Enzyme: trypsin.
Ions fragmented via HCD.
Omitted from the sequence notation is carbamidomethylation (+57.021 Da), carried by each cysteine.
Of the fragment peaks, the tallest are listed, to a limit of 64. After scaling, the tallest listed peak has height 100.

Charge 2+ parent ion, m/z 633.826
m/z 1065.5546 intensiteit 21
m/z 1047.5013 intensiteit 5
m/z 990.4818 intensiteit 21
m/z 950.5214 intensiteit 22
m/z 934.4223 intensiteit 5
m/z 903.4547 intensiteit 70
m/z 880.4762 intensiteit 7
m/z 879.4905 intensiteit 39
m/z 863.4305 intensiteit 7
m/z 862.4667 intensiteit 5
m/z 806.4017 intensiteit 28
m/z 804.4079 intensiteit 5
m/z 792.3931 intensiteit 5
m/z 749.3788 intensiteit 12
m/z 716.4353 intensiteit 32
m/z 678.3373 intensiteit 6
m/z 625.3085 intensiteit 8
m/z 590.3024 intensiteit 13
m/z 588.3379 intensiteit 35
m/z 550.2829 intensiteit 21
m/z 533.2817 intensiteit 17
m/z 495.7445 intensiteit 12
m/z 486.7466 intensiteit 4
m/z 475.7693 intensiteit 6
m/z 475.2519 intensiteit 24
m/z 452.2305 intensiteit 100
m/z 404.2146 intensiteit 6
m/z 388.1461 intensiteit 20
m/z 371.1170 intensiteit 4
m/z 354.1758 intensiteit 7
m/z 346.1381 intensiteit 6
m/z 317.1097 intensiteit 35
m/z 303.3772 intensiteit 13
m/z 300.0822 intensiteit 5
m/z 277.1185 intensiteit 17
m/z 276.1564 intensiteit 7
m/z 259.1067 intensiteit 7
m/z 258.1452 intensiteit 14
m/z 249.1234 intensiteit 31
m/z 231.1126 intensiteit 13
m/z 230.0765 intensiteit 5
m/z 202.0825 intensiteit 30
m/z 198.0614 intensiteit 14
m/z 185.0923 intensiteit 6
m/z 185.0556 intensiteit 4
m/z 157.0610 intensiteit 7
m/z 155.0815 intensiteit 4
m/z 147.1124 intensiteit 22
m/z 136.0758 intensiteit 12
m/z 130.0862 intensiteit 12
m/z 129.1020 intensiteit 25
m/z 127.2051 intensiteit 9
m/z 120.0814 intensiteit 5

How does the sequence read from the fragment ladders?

The precursor is at m/z 633.826, its charge is 2+, and its neutral mass is 1265.637 Da.

y ions read from the C-terminal end; the starting point is water plus a proton (19.018):
y1 147.1124: +128.0946 = K
y2 276.1564: +129.0440 = E
y3 404.2146: +128.0582 = Q
y4 475.2519: +71.0373 = A
y5 588.3379: +113.0860 = L/I
y6 716.4353: +128.0974 = K
y7 879.4905: +163.0552 = Y
y8 950.5214: +71.0309 = A
y9 1065.5546: +115.0332 = D
Taking the last y ion from MH+ leaves 201.09 = a gap that may be N + S (this step gives no order)

For the b series, read from the N-terminus and start from a proton (1.007):
b2 202.0825: +201.0752 = a gap that may be N + S (this step gives no order)
b3 317.1097: +115.0272 = D
b4 388.1461: +71.0364 = A
b? 792.3931: +404.2470 = unidentified residues
b? 863.4305: +71.0374 = A
Subtract the last b ion from the whole peptide (MH+, less water): 385.20 = unidentified residues

These steps get as far as [201.0752]DAYKLAQEK, leaving the gaps open. Leu and Ile weigh the same, so both are written L.

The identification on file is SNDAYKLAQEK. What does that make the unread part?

SN weighs 201.075, for the gap of 201.0752.
Peptide mass: 1265.625 Da (calculated).

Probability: 90%
Peak labels: 879.4905 [y7], 588.3379 [y5], 317.1097 [b3], 716.4353 [y6], 202.0825 [b2], 129.1020 [y1-H2O], 475.2519 [y4], 147.1124 [y1], 950.5214 [y8], 1065.5546 [y9], 388.1461 [b4], 533.2817 [y9^2], 258.1452 [y2-H2O], 590.3024 [y10^2], 136.0758 [Y immonium], 130.0862 [y1-NH3], 625.3085 [p-NH3^2], 276.1564 [y2], 863.4305 [b8], 475.7693 [y8^2], 404.2146 [y3], 300.0822 [b3-NH3], 792.3931 [b7], 230.0765 [internal ND], 862.4667 [y7-NH3], 371.1170 [b4-NH3], 185.0556 [b2-NH3]